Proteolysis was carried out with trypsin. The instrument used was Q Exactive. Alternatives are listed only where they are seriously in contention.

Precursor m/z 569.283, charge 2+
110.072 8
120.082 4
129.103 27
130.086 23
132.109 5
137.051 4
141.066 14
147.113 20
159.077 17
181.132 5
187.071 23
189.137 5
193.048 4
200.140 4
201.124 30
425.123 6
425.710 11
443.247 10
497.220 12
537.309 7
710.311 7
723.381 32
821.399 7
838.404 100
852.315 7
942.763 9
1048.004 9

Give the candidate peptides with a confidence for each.
ADIDADRYAK
Chance of being right: 98%

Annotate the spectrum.
129.10 y1-H2O+; 130.09 y1-NH3+; 147.11 y1+; 159.08 a2+; 187.07 b2+; 200.14 y2-H2O+; 201.12 y2-NH3+; 537.31 y4+; 723.38 y6+; 838.40 y7+

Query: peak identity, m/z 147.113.
For m/z 147.113, the assignment is y1+: the last residue (K), charge 1+.

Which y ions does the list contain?
y1, y4, y6 and y7.

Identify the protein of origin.
Flagellar protein FlbB (FUT82_14760, A0A0B7GTV2, Treponema phagedenis), residues 61 to 70 (shared; other genes: 1).